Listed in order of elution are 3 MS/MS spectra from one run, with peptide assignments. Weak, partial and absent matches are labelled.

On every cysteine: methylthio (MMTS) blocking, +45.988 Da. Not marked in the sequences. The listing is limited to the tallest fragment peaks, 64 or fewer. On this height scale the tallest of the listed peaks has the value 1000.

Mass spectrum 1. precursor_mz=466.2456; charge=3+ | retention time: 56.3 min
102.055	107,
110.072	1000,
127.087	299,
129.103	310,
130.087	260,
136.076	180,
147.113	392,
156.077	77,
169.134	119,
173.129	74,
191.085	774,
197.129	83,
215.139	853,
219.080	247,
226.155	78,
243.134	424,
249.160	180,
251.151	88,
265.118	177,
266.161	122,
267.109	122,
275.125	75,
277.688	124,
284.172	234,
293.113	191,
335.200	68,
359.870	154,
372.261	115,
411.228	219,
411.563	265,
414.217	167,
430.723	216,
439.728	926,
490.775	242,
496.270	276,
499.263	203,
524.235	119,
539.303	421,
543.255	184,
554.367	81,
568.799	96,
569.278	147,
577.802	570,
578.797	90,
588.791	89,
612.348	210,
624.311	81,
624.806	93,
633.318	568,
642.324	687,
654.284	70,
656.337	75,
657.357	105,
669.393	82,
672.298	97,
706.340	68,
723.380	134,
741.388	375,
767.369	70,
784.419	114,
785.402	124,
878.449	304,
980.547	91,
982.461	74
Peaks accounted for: -
Proposed peptide: no reliable match

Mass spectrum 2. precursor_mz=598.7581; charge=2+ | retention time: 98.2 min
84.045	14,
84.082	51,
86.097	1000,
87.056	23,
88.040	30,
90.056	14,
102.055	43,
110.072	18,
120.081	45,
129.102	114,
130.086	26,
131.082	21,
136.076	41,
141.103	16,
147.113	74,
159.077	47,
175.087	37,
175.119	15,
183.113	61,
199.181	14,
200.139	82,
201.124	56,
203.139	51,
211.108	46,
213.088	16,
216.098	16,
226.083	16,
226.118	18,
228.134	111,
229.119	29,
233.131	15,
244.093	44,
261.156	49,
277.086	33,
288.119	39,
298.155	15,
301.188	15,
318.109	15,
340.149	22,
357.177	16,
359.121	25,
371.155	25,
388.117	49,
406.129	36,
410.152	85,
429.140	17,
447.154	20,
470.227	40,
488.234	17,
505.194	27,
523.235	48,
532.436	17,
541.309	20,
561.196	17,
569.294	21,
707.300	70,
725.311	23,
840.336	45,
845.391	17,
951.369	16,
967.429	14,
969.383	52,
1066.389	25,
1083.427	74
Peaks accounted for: -
Proposed peptide: unknown

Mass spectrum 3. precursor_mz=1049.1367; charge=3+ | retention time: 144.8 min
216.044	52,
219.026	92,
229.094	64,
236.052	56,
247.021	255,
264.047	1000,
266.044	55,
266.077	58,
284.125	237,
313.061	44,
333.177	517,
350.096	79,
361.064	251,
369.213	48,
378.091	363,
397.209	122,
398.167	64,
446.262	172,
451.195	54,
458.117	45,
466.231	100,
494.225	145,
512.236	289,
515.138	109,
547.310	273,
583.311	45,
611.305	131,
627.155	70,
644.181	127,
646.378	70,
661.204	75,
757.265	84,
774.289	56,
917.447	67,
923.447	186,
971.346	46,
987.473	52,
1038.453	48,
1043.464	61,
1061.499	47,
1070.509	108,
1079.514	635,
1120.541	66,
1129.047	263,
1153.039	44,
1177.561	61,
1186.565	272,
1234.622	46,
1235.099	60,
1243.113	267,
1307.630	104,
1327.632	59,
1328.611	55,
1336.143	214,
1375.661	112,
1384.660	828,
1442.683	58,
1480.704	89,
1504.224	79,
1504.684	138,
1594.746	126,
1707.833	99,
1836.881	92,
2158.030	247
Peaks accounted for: -
Proposed peptide: unidentified

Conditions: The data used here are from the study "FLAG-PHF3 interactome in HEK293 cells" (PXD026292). Material from Homo sapiens was analysed. Conditions of this sample: strain: HEK293T; material: cells (anti-FLAG immunoprecipitate); time: 48 h after transfection. Digestion of the proteins employed trypsin. Data were collected with HCD fragmentation on Q Exactive.